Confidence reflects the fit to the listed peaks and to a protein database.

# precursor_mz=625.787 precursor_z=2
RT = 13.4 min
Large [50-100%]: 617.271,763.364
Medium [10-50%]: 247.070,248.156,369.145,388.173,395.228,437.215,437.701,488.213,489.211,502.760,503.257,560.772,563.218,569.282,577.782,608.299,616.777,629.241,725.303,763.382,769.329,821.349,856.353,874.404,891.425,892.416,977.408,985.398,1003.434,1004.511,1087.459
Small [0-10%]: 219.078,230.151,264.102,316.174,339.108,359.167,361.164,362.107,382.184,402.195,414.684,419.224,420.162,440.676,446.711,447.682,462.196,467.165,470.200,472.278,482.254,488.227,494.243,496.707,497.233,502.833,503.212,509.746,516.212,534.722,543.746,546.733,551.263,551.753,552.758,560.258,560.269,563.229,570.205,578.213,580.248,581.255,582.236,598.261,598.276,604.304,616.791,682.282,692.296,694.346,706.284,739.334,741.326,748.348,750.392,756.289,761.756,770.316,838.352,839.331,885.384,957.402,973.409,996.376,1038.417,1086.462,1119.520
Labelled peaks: 248.156 y2+ +TK; 395.228 y3+ +F; 482.254 y4+ +S; 569.282 y5+ +S; 763.382 y7+ +HG; 382.184 y7++; 891.425 y8+ +Q; 1004.511 y9+ +L; 502.760 y9++; 1119.520 y10+ +D; 560.269 y10++; 247.070 b2+ +MD; 488.213 b4+ +LQ; 682.282 b6+ +HG; 769.329 b7+ +S; 856.353 b8+ +S; 1003.434 b9+ +F; 230.151 y2-H2O+; 608.299 y6-H2O+; 874.404 y8-NH3+; 437.215 y8-H2O++; 437.701 y8-NH3++; 494.243 y9-NH3++; 551.263 y10-H2O++; 551.753 y10-NH3++; 470.200 b4-H2O+; 838.352 b8-H2O+; 839.331 b8-NH3+; 420.162 b8-NH3++; 985.398 b9-H2O+; 1086.462 b10-H2O+; 1087.459 b10-NH3+; 543.746 b10-H2O++; 219.078 a2+; 741.326 a7+; 616.791 precursor-H2O++; 617.271 precursor-NH3++; 503.257 y9++ M+1
Peptide: MDLQHGSSFTK, 0.99
PTMs: none | Chemical formula: C53H83N15O18S | Matched intensity: 46% | Backbone bonds with an ion: 8 of 10 | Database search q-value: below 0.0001 | Measured neutral mass: 1249.559 Da | Termini: one end was not made by the enzyme | Order not fixed by the main ion series: H5-G6, T10-K11

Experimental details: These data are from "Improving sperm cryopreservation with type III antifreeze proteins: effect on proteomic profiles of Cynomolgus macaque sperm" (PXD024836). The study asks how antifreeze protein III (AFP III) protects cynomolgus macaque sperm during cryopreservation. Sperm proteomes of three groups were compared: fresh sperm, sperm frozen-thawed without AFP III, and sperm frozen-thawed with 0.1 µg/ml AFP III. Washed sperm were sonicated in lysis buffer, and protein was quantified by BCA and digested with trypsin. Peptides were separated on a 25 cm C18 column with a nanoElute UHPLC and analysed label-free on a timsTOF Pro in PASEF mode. Conditions of this sample: organism: Macaca fascicularis; material: sperm. Protease for the digest: trypsin. Mass spectrometer: timsTOF Pro.